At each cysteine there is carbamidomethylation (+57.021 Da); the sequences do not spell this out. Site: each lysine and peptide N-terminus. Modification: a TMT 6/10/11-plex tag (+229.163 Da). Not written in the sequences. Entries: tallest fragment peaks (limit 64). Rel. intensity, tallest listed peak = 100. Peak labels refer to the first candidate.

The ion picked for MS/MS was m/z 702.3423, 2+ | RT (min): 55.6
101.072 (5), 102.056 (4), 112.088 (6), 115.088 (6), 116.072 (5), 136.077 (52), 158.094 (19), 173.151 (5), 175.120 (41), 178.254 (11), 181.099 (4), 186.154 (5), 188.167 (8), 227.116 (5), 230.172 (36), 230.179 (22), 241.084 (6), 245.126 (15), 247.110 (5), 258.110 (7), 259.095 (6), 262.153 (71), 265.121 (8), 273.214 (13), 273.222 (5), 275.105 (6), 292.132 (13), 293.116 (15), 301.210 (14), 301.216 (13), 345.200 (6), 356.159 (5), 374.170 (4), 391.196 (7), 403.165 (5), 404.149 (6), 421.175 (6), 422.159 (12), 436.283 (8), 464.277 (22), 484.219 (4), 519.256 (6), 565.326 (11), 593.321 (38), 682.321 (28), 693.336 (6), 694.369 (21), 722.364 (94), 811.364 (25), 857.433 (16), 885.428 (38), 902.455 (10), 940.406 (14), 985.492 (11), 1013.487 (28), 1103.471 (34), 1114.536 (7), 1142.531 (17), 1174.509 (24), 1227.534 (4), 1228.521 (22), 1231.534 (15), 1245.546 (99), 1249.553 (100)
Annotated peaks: imm Q = 101.072, imm E = 102.056, imm R-NH3 = 112.088, imm Y = 136.077, y1-NH3 = 158.094, y1 = 175.120, intact tag = 230.172, internal EE-H2O = 241.084, y2-NH3 = 245.126, internal QE = 258.110, internal EE = 259.095, y2 = 262.153, internal YE-CO = 265.121, a1 = 273.214, internal YE-H2O = 275.105, internal YQ = 292.132, internal YE = 293.116, b1 = 301.210, y3-NH3 = 374.170, y3 = 391.196, internal EYQ-H2O = 403.165, internal YEE-H2O = 404.149, internal EYQ = 421.175, internal YEE = 422.159, a2 = 436.283, b2 = 464.277, y4 = 519.256, a3 = 565.326, b3 = 593.321, y5 = 682.321, parent-H2O 2+ = 693.336, a4 = 694.369, b4 = 722.364, y6 = 811.364, a5 = 857.433, b5 = 885.428, y7 = 940.406, a6 = 985.492, b6 = 1013.487, y8 = 1103.471, a7 = 1114.536, b7 = 1142.531
Assignment: AYEEYQESR
Assignment confidence: 99%
Other candidates: -
Formula: C58[13C]4H91N14[15N]O22
Precursor error: +9.5 ppm
Intensity explained: 68%
Bond coverage: 8 of 8
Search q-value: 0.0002
Protein: Phosphoribosylformylglycinamidine synthase (Dhaf_1471, B8FNZ8)
Protein positions: 255-263
Species: Desulfitobacterium hafniense
Neutral mass: 1402.670 Da

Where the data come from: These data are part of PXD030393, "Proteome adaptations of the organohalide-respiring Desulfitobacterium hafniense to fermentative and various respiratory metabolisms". The sample was taken from Desulfitobacterium hafniense DCB-2. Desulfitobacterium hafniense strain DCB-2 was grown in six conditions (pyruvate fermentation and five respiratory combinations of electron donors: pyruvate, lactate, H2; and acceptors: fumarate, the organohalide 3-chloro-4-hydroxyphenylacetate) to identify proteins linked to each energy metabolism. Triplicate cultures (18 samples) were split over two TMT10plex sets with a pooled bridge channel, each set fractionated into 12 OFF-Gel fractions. Conditions of this sample: strain: DCB-2; material: cells; extract: OFF-Gel peptide fraction; fraction: 01. Protease: trypsin. Instrument: Orbitrap Fusion Lumos (fragmentation by HCD).